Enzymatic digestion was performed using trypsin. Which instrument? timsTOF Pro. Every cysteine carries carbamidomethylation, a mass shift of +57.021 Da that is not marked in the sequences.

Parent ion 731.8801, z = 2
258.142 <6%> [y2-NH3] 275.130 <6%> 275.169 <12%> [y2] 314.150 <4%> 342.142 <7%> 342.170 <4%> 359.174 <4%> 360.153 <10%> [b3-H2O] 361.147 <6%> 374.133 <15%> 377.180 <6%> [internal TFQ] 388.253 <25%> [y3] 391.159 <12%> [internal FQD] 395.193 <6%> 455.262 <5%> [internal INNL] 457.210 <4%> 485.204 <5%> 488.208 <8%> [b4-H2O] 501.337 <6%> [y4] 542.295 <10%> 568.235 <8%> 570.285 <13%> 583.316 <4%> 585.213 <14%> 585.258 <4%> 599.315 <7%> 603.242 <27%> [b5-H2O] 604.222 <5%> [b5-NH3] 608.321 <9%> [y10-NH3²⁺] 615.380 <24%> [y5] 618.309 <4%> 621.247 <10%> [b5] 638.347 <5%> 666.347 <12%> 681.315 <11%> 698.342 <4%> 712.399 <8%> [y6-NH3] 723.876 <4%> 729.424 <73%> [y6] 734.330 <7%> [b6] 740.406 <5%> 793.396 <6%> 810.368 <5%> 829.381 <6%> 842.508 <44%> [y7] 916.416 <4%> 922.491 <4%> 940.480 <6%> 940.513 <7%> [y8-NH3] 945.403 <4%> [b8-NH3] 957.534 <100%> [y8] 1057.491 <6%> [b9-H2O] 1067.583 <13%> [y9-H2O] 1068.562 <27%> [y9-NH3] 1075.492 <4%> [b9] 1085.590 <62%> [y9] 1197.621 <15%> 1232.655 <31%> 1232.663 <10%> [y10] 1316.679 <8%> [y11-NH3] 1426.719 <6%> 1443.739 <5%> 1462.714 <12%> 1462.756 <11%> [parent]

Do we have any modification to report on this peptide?
No, none.

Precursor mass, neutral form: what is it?
Result 1461.746 Da; calc: (m/z − 1.00728) × 2.

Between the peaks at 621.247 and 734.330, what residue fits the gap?
Observed difference: 113.083. Matching residue: leucine or isoleucine (L/I). Residue mass: 113.084.

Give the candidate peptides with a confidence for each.
ETFQDINNLLQK
Estimated confidence: 0.99

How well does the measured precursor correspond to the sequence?
The theoretical value, m/z 731.8805, yields a relative error of -0.5 ppm.

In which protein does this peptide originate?
Complement C3 (LOC115208541, A0A674BNZ7, Salmo trutta), residues 308 to 319.